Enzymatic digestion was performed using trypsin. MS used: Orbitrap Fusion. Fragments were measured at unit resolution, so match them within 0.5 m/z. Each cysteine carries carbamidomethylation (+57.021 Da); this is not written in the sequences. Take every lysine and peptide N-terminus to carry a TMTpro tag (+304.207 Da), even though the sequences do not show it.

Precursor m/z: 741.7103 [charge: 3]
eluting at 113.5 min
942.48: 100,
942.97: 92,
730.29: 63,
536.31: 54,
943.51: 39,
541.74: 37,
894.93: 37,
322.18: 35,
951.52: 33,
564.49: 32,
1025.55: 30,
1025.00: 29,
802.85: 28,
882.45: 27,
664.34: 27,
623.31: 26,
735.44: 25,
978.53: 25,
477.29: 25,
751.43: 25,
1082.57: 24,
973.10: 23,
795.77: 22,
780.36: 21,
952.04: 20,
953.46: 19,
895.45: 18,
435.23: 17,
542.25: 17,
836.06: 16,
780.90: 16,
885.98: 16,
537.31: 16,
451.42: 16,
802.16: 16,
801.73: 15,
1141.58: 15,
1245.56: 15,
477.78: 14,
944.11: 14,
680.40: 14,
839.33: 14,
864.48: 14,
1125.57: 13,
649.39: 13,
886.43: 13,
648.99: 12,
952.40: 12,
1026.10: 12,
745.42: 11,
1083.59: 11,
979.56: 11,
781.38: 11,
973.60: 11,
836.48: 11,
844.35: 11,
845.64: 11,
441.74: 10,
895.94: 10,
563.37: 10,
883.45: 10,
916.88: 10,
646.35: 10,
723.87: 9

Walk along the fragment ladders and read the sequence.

A neutral mass of 2222.109 Da follows from the precursor at m/z 741.7103 with charge 3+.

Take water plus a proton (19.018) as the start and read the y series from the C-terminus:
y2 322.18: +303.16 = a gap, perhaps F + R, or M(+15.99) + R
y3 435.23: +113.05 = L/I
y4 536.31: +101.08 = T
y5 664.34: +128.03 = Q
y6 735.44: +71.10 = A
y7 864.48: +129.04 = E
y8 978.53: +114.05 = N
y9 1141.58: +163.05 = Y
Beyond the last y ion, up to the whole peptide (MH+): 1081.54 = an open gap

From the N-terminus, the b series, with one proton (1.007) as its origin:
b ion 680.40: +679.39 = an open gap
b ion 751.43: +71.03 = A
b ion 882.45: +131.02 = M
b ion 953.46: +71.01 = A
b ion 1082.57: +129.11 = E
b ion 1245.56: +162.99 = Y

These singly charged ions give only part of the sequence: [679.39 Da]AMAEYNEAQTL[303.16 Da]. Leu and Ile weigh the same, so both are written L.

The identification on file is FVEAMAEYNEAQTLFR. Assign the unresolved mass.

The gap of 679.39 is (tmtpro)-FVE, calculated 679.387.
The gap of 303.16 is FR, calculated 303.170.
Total: 2222.100 Da calculated, 2222.109 Da from the precursor.

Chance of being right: 0.99
Peaks accounted for: 942.48 b14-H2O(2+), 536.31 y4, 541.74 b7(2+), 894.93 b13(2+), 322.18 y2, 951.52 b14(2+), 1025.00 b15(2+), 882.45 b5, 664.34 y5, 623.31 b8(2+), 735.44 y6, 978.53 y8, 751.43 b4, 1082.57 b7, 780.36 b11(2+), 953.46 b6, 435.23 y3, 537.31 y4 M+1, 1141.58 y9, 1245.56 b8, 680.40 b3, 864.48 y7, 1083.59 b7 M+1, 979.56 y8 M+1, 844.35 b12(2+), 883.45 b5 M+1, 646.35 y5-H2O